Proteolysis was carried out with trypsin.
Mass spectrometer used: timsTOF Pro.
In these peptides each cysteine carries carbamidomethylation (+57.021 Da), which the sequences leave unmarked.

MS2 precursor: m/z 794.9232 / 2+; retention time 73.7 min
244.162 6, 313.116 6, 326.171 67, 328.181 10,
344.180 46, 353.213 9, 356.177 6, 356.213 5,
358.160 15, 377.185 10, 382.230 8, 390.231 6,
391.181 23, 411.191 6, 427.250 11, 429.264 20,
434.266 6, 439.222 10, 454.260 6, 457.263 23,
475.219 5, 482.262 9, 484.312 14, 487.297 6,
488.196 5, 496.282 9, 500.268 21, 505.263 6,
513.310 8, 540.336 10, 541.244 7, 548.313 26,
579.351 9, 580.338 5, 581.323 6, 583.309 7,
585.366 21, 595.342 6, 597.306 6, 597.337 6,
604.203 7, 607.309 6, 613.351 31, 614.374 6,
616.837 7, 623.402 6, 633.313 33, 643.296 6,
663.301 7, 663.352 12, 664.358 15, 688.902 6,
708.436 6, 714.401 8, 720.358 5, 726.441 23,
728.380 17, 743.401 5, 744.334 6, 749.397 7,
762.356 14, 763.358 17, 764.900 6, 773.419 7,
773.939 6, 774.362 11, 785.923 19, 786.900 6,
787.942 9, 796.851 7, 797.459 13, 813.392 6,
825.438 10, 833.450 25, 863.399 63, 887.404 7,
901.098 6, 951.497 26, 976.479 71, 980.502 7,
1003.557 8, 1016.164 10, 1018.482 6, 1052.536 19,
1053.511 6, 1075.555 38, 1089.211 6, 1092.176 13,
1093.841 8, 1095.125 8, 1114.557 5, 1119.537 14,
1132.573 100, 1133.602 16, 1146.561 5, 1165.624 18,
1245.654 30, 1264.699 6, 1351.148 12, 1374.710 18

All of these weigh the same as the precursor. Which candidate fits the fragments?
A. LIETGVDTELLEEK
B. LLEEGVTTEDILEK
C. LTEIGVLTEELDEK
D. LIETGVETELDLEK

Answer: C
How many b and y ions does each candidate match? 7 for A, 1 for B, 13 for C and 6 for D.

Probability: 0.99
Assigned peaks:
326.171,b3-H2O
344.180,b3
358.160,internal ELD
391.181,y3
457.263,b4
496.282,b5-H2O
595.342,b6-H2O
613.351,b6
633.313,y5
708.436,b7-H2O
726.441,b7
744.334,y6-H2O
762.356,y6
785.923,p-H2O^2
863.399,y7
976.479,y8
1075.555,y9
1114.557,y10-H2O
1132.573,y10
1245.654,y11
1374.710,y12